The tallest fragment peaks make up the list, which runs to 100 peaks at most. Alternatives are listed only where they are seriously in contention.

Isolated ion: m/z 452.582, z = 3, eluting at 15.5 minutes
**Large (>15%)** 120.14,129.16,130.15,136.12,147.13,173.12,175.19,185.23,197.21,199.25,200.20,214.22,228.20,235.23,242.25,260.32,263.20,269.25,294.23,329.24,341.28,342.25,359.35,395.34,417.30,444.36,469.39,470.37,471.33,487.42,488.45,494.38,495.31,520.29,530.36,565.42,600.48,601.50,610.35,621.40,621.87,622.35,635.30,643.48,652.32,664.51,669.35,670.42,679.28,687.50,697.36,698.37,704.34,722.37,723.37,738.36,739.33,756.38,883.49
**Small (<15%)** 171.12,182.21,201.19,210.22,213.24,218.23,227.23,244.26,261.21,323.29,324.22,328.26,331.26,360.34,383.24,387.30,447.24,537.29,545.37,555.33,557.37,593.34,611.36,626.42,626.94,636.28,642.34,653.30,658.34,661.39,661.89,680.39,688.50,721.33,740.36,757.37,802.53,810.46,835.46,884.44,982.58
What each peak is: 147.13 y1 +K, 260.32 y2 +L, 359.35 y3 +V, 487.42 y4 +Q, 600.48 y5 +L, 687.50 y6 +S, 802.53 y7 +D, 621.40 y11^2, 328.26 b3 +NGR, 213.24 b4^2 +P, 669.35 b6 +ED, 756.38 b7 +S, 129.16 y1-H2O, 242.25 y2-H2O, 341.28 y3-H2O, 469.39 y4-H2O, 470.37 y4-NH3, 537.29 b5-NH3, 360.34 y3 isotope, 471.33 y4-NH3 isotope, 488.45 y4 isotope, 601.50 y5 isotope, 688.50 y6 isotope, 757.37 b7 isotope
Interpretation: NGRPEDSLQVLK (confidence 99%)
Modified residues: none; Share of listed intensity explained: 39%; Bonds covered: 10 of 11; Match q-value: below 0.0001; Protein match: Enolase (eno, A9A429); Protein's organism: Nitrosopumilus maritimus; Observed mass: 1354.724 Da

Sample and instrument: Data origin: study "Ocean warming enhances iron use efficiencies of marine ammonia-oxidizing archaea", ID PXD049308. Sampled organism(s): Nitrosopumilus maritimus SCM1. Sample conditions: strain: SCM1; material: whole cells; medium: trace metal clean medium with 1 mM ammonia. The digest was prepared with trypsin. Tandem mass spectra were obtained on Orbitrap Fusion. Fragment tolerance: 0.5 m/z.